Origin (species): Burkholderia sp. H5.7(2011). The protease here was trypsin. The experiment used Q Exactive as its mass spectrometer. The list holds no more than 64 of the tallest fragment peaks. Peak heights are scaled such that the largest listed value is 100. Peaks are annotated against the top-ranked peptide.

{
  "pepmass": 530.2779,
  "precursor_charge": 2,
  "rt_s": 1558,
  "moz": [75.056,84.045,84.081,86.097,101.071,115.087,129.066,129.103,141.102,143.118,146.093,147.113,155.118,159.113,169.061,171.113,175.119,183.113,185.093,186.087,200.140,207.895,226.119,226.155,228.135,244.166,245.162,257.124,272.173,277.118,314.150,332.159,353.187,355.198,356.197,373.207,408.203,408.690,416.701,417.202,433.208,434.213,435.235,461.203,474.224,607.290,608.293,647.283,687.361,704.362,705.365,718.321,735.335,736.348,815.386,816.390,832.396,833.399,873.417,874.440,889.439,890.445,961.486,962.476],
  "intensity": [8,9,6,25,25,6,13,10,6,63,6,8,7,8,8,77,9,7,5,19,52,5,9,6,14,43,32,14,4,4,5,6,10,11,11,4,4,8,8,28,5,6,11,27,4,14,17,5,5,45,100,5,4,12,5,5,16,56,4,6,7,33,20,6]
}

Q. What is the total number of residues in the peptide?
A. 10 residues in total.

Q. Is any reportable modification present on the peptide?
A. No, none to report.

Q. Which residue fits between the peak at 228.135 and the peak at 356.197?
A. For a gap of 128.062, the match is glutamine (Q), with residue mass 128.059.

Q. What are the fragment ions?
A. y_1 (147.113), y_2 (244.166), y_3 (373.207), y_6 (704.362), y_8 (889.439), b_2 (171.113), b_3 (228.135), b_4 (356.197), b_8 (816.390), y_1-H2O (129.103), y_2-H2O (226.155), y_3-H2O (355.198), y_7-NH3 (815.386), y_7-NH3++ (408.203), b_5-H2O (435.235), a_2 (143.118), a_3 (200.140), internal AGQ (257.124), internal PSF-H2O (314.150), internal PSF (332.159), internal PSFE (461.203), imm. E-H2O (84.045), imm. K-NH3 (84.081), imm. Q (101.071)

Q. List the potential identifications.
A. VAGQPSFEPK (near certain)